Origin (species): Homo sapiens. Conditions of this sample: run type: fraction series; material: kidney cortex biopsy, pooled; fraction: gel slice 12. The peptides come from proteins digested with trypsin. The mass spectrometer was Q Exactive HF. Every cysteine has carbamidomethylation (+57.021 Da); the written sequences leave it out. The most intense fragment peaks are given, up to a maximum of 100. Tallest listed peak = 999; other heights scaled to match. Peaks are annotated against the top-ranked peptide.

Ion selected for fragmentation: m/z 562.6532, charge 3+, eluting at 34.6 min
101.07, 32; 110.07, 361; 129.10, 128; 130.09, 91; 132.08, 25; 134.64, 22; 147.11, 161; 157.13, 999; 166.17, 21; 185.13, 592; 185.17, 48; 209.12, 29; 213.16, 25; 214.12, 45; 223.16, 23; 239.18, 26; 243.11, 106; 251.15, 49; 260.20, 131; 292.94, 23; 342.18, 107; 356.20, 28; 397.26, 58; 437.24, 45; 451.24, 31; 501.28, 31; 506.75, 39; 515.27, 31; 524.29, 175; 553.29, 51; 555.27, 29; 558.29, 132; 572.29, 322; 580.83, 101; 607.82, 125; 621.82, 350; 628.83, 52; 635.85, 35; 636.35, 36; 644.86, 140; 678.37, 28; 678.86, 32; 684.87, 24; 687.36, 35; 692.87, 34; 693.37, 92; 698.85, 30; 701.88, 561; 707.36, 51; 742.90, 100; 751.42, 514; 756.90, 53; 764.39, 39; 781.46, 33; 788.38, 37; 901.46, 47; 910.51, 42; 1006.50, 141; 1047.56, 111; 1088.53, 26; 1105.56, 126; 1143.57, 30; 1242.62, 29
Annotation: 101.07 imm Q, 110.07 imm H, 129.10 y1-H2O, 130.09 y1-NH3, 147.11 y1, 157.13 a2, 185.13 b2, 185.17 int(LV-CO), 213.16 int(LV), 214.12 int(VN), 223.16 int(LH-CO), 243.11 int(NQ), 251.15 int(LH), 260.20 y2, 342.18 int(VNQ), 356.20 int(NQL), 397.26 y3, 501.28 y12(3+), 524.29 y8(2+), 580.83 b10(2+), 635.85 y10-H2O(2+), 636.35 b11-H2O(2+), 644.86 y10(2+), 692.87 y11-H2O(2+), 693.37 y11-NH3(2+), 701.88 y11(2+), 742.90 y12-NH3(2+), 751.42 y12(2+), 910.51 y7, 1047.56 y8
First choice: ALVNQLHERVEHIK
How sure: confident, 99%
Other candidates: none
PTMs: none
Error: +0.3 ppm
Matched intensity: 70%
Bonds covered: 9 of 13
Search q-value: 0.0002
Source protein: Methylcrotonoyl-CoA carboxylase beta chain, mitochondrial (MCCC2, Q9HCC0)
Species: Homo sapiens
Neutral mass: 1684.938 Da